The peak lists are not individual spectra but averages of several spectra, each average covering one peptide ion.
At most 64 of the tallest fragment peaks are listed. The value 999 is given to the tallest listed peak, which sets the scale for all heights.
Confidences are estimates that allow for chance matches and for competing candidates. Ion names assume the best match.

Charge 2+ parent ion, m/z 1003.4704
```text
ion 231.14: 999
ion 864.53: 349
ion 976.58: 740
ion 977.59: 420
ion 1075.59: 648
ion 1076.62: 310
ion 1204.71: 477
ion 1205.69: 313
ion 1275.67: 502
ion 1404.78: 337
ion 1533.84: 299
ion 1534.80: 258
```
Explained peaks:
ion	m/z
b2	231.14
y8	976.58
y8 13C	977.59
y9	1075.59
y9 13C	1076.62
y10	1204.71
y10 13C	1205.69
y11	1275.67
y12	1404.78
y13	1533.84
y13 13C	1534.80
Possible sequences:
- TELEEEAEVLSEIEEEK: 90%
Mods: none | Intensity explained: 94% | Cleavages seen: 7 of 16 | Order taken from the database: T1-E2, L3-E4, L10-K17

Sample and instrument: Sample source (organism): Zea mays. The fragmentation method was HCD. Fragments were measured at unit resolution, so match them within 0.5 m/z.